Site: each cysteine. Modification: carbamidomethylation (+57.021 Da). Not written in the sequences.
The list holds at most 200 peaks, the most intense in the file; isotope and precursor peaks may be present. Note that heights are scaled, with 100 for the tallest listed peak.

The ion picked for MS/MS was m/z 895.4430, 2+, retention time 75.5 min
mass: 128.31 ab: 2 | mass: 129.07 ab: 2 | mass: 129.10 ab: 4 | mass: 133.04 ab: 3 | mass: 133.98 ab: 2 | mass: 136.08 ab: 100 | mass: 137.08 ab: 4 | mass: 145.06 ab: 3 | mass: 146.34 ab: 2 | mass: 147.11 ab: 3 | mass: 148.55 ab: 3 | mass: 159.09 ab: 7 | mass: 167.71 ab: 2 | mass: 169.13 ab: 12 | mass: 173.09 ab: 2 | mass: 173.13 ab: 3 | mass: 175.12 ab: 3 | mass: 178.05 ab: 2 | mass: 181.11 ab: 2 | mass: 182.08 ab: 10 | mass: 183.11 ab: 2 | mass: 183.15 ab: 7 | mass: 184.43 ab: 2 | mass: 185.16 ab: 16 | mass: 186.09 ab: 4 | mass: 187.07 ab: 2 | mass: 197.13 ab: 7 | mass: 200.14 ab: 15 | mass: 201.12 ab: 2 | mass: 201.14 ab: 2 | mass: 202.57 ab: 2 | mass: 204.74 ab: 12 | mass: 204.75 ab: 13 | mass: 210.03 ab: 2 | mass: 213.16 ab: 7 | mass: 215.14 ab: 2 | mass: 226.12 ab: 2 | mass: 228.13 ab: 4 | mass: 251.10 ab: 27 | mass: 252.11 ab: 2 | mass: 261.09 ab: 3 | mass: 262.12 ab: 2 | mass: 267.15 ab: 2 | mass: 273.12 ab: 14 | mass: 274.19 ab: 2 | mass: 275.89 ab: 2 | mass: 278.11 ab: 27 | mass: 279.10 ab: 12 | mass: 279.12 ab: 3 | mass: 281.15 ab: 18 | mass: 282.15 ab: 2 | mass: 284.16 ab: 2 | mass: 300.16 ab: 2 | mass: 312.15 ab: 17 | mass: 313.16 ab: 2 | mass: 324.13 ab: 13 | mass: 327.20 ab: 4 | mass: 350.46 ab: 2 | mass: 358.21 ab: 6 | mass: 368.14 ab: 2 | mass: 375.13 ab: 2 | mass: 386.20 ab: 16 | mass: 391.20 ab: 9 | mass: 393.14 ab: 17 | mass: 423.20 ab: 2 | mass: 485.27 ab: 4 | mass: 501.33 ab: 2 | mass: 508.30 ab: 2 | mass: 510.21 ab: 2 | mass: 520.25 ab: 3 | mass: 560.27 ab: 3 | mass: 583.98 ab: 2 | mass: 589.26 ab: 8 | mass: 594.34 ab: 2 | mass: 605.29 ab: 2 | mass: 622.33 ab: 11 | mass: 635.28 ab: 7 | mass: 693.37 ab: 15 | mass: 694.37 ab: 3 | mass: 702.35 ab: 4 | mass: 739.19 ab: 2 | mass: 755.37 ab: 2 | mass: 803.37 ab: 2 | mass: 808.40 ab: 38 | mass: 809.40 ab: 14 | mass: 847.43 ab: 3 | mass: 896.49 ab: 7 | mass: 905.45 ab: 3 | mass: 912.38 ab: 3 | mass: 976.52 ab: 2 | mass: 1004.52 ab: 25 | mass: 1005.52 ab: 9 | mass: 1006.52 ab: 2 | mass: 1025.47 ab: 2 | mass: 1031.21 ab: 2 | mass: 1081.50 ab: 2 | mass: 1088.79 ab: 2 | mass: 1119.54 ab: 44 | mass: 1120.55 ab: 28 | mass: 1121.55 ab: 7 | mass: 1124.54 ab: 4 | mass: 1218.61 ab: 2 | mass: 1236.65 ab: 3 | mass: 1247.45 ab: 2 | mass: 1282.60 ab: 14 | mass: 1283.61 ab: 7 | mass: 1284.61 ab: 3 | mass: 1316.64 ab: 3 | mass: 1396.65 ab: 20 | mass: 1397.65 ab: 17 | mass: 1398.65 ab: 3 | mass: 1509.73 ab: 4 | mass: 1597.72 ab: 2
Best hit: SGQLVHADPVDYNLVY
ID confidence: 99%
PTMs: none | Molecular formula: C81H120N20O26 | Intensity explained: 80% | Backbone bonds with an ion: 14 of 15 | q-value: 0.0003 | Termini: one end was not made by the enzyme
Interpreted peaks:
y1+: 182.08
y2+: 281.15
b2+: 145.06
b3+: 273.12
b4+: 386.20
b5+: 485.27
b6+: 622.33
b7+: 693.37
b8+: 808.40
b9+: 905.45
b10+: 1004.52
b11+: 1119.54
b11++: 560.27
b12+: 1282.60
b13+: 1396.65
b14+: 1509.73
b14++: 755.37
a4+: 358.21
a6+: 594.34
a10+: 976.52
internal PV-CO: 169.13
internal LV-CO: 185.16
internal GQ: 186.09
internal AD: 187.07
internal PV: 197.13
internal NL-CO: 200.14
internal LV: 213.16
internal NL: 228.13
internal DY-CO: 251.10
internal YN: 278.11
internal DY: 279.10
internal DPV: 312.15
internal HAD: 324.13
internal NLV: 327.20
internal YNL: 391.20
internal DYN: 393.14
internal VHAD: 423.20
internal PVDYN: 589.26
internal PVDYNL: 702.35
Imm-Y: 136.08
Imm-Y isotope: 137.08
internal NL-CO isotope: 201.14
internal DY-CO isotope: 252.11
internal YN isotope: 279.12
y2+ isotope: 282.15
internal DPV isotope: 313.16
b7+ isotope: 694.37
b8+ isotope: 809.40
b10+ isotope: 1005.52
b10+ 2nd isotope: 1006.52
b11+ isotope: 1120.55
b11+ 2nd isotope: 1121.55
b12+ isotope: 1283.61
b12+ 2nd isotope: 1284.61
b13+ isotope: 1397.65
b13+ 2nd isotope: 1398.65

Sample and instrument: The protein sample was treated with trypsin for digestion. MS instrument: Q Exactive.